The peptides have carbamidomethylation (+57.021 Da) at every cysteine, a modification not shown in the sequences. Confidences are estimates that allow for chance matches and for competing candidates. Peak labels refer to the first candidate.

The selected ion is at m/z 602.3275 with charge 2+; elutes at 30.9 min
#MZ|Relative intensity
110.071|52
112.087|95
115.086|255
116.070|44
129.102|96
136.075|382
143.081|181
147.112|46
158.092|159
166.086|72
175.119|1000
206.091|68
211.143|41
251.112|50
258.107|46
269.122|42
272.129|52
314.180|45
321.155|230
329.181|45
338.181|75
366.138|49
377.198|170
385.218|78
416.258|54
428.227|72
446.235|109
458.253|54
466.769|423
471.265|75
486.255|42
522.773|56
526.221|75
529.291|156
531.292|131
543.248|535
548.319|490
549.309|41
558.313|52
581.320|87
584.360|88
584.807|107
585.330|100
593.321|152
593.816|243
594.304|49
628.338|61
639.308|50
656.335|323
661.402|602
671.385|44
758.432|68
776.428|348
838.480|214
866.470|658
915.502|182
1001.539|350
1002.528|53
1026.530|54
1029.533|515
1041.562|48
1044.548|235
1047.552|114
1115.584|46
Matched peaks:
ion	m/z
y1	175.119
y2	338.181
y4	548.319
y5	661.402
y6	776.428
y7^2	466.769
y8^2	531.292
b2	143.081
b4	428.227
b5	543.248
b6	656.335
b7^2	377.198
b8	866.470
b9	1029.533
y1-NH3	158.092
y2-NH3	321.155
y7-NH3	915.502
y7-NH3^2	458.253
y8-NH3	1044.548
y8-NH3^2	522.773
y9-NH3	1115.584
b5-NH3	526.221
b6-NH3	639.308
a2	115.086
a6	628.338
a8	838.480
a9	1001.539
precursor-H2O^2	593.321
precursor-NH3^2	593.816
int. LP	211.143
int. RDL	385.218
imm R-NH3	112.087
imm Y	136.075
Interpretation: AAERDLPLYR
Conf.: almost certain
Modified residues: none
Monoisotopic mass: 1202.6408 Da
Error: -0.3 ppm
Cleavages seen: 8 of 9
Source protein: Gamma-enolase (Eno2, P17183)
Protein positions: 123-132
Species: Mus musculus
Termini: one end was not made by the enzyme
Order not fixed by the main ion series: none

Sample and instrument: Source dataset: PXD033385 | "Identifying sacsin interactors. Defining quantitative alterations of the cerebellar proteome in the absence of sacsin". Species listed for the study: Homo sapiens and Mus musculus. Sample details: strain: C57BL/6; material: cerebellum; genotype: Sacs knockout; extract: whole tissue lysate (8 M urea); method: Orbitrap Exploris 480. The proteins had been digested by trypsin. Ion dissociation was performed by HCD.